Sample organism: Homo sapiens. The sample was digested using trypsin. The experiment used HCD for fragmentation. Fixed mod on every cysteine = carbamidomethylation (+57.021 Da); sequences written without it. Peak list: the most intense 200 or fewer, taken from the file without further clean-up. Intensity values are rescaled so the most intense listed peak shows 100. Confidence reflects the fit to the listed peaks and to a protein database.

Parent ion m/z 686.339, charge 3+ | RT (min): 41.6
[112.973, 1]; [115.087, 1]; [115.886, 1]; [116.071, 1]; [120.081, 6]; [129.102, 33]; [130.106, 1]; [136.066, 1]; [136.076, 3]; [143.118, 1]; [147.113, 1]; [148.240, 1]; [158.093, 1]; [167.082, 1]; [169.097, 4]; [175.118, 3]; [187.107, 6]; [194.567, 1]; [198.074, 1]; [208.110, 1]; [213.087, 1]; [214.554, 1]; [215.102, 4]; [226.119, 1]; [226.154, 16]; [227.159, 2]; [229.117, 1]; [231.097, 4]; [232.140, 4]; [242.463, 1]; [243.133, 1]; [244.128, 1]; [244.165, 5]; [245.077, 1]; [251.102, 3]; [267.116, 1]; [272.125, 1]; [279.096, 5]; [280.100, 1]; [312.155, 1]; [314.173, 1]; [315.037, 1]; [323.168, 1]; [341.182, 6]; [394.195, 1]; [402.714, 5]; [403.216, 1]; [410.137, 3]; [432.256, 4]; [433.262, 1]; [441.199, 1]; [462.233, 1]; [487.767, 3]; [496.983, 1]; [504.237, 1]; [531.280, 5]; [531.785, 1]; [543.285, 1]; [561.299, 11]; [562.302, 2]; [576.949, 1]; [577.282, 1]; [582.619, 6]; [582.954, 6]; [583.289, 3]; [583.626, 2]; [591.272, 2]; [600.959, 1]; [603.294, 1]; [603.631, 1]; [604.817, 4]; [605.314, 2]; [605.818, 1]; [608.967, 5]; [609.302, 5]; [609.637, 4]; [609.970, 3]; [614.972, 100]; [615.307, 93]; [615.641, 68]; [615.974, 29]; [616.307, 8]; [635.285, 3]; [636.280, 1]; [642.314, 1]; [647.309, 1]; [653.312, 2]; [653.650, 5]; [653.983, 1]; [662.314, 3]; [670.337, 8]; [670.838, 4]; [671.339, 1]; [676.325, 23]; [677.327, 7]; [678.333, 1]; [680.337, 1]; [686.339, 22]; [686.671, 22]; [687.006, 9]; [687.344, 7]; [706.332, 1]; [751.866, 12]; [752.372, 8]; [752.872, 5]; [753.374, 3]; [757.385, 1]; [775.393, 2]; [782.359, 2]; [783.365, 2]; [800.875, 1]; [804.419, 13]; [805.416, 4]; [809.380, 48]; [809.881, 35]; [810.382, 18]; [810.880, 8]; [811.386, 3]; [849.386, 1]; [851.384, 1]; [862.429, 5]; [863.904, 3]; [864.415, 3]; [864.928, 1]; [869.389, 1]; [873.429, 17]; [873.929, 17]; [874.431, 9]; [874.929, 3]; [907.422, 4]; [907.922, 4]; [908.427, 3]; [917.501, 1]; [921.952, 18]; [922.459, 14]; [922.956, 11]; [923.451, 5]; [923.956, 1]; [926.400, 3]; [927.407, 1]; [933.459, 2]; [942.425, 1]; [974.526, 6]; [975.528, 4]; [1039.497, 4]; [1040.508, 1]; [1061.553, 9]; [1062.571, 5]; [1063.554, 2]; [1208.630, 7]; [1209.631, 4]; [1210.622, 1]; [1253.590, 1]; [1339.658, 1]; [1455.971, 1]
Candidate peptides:
* VDPKDYMFSGLKDETVGR (confident, 99%)
Modifications: none; Monoisotopic mass: 2055.9935 Da; Intensity explained: 84%; Protein: Protein XRP2 (RP2, O75695); Protein's organism: Homo sapiens; Measured neutral mass: 2055.995 Da; Order taken from the database: none
Fragment ions: 175.12 y1, 232.14 y2, 432.26 y4, 561.30 y5, 676.33 y6, 804.42 y7, 402.71 y7(2+), 917.50 y8, 974.53 y9, 487.77 y9(2+), 1061.55 y10, 531.28 y10(2+), 1208.63 y11, 604.82 y11(2+), 1339.66 y12, 670.34 y12(2+), 751.87 y13(2+), 809.38 y14(2+), 873.43 y15(2+), 582.62 y15(3+), 921.95 y16(2+), 614.97 y16(3+), 653.31 y17(3+), 215.10 b2, 312.16 b3, 849.39 b7, 1253.59 b11, 863.90 b15(2+), 158.09 y1-NH3, 543.29 y5-H2O, 394.20 y7-NH3(2+), 800.88 y14-NH3(2+), 864.42 y15-H2O(2+), 187.11 a2, 680.34 parent-H2O(3+), 686.34 parent(3+), 213.09 DP internal, 226.15 PK internal, 231.10 ET internal, 244.13 KD internal, 245.08 DE internal, 251.10 DY-CO internal, 279.10 DY internal, 341.18 DPK internal, 410.14 DYM internal, 635.29 PKDYM internal, 120.08 immonium F, 136.08 immonium Y, 227.16 PK internal 13C, 280.10 DY internal 13C, 403.22 y7(2+) 13C, 433.26 y4 13C, 531.79 y10(2+) 13C, 562.30 y5 13C, 582.95 y15(3+) 13C, 583.29 y15(3+) 13C2, 583.63 y15(3+) 13C3, 605.31 y11(2+) 13C, 605.82 y11(2+) 13C2, 615.31 y16(3+) 13C, 615.64 y16(3+) 13C2, 615.97 y16(3+) 13C3, 653.65 y17(3+) 13C, 653.98 y17(3+) 13C2, 670.84 y12(2+) 13C, 671.34 y12(2+) 13C2, 677.33 y6 13C, 678.33 y6 13C2, 686.67 parent(3+) 13C, 687.01 parent(3+) 13C2, 687.34 parent(3+) 13C3, 752.37 y13(2+) 13C, 752.87 y13(2+) 13C2, 753.37 y13(2+) 13C3, 805.42 y7 13C, 809.88 y14(2+) 13C, 810.38 y14(2+) 13C2, 810.88 y14(2+) 13C3, 873.93 y15(2+) 13C, 874.43 y15(2+) 13C2, 874.93 y15(2+) 13C3, 922.46 y16(2+) 13C, 922.96 y16(2+) 13C2, 923.45 y16(2+) 13C3, 975.53 y9 13C, 1209.63 y11 13C